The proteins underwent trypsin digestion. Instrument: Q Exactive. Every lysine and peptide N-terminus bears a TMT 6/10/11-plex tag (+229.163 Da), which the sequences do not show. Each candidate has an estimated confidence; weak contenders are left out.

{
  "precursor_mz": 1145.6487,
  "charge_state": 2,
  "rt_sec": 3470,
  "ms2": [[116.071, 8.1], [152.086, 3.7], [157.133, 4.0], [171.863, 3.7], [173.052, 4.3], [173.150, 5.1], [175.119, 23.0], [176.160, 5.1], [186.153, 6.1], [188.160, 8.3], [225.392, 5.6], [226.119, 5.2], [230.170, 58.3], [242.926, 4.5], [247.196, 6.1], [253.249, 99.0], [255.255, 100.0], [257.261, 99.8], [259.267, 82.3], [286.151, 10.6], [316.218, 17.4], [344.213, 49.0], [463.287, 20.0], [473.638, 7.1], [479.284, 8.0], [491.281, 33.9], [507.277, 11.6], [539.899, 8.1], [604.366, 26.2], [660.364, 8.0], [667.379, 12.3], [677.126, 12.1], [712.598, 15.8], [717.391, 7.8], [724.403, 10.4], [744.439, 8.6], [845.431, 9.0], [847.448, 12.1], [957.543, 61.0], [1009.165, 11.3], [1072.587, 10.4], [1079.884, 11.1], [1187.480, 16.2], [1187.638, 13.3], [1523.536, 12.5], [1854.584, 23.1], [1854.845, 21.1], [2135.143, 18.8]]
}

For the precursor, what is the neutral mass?
Take the m/z, subtract 1.00728, multiply what remains by 2, and you get 2289.283 Da.

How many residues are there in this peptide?
16 residues long.

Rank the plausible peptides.
NFLAGKEDNVISQIQR
Conf.: very high
Next best: nothing close

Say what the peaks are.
{"y8": 957.54, "cleaved tag": 230.17, "b1": 344.21, "b2": 491.28, "b3": 604.37, "y1": 175.12, "a2": 463.29, "a1": 316.22, "b8(2+)": 667.38, "y2-NH3": 286.15, "y9": 1072.59, "b9(2+)": 724.40, "y6": 744.44}

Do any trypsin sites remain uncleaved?
Missed after K6; count 1.

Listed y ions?
y1, y6, y8 and y9.

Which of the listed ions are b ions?
b1, b2, b3, b8 and b9.

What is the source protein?
Cupin type-1 domain-containing protein (KIW84_056028, A0A9D4X1R0, Pisum sativum), residues 396 to 411.